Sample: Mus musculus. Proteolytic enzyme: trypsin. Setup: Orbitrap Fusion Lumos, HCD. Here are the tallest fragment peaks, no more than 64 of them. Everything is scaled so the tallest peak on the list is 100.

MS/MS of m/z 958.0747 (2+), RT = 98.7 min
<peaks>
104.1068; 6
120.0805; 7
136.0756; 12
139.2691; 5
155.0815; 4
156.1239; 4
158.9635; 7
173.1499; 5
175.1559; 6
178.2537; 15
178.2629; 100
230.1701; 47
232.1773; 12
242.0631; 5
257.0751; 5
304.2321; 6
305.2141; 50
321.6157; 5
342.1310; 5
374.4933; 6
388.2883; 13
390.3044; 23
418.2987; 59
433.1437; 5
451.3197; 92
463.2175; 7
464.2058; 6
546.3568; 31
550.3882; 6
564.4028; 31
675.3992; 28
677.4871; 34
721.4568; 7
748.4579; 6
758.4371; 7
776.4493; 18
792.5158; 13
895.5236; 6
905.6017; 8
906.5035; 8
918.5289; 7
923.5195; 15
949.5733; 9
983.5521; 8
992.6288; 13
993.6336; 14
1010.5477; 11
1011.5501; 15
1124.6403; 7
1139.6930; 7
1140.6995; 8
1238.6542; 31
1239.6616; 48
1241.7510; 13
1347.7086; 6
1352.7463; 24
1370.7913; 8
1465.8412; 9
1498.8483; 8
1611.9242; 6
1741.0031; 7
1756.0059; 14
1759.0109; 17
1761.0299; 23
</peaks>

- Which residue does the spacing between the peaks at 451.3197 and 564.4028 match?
  The match is leucine or isoleucine (L/I): gap 113.0831, residue mass 113.0841.

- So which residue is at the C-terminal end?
  K (lysine).

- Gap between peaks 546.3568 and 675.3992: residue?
  The observed gap, 129.0424, agrees with the residue mass of glutamate (E), 129.0426.

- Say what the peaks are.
  y1 = 451.32; b1 = 418.30; whole tag = 305.21; y3 = 677.49; b8 = 1238.65; b2 = 546.36; y2 = 564.40; b3 = 675.40; a1 = 390.30; b4 = 776.45; b5 = 923.52; y6 13C = 993.63; y6 = 992.63; y4 = 792.52; b6 = 1010.55; y7 13C = 1140.70; y5 = 905.60; y7 = 1139.69; b4-H2O = 758.44; internal FSLD = 463.22; immonium F = 120.08; a5 = 895.52

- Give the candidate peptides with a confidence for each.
  * [+304.2071]-LQETFSLDLLK[+304.2071] (confidence 0.99)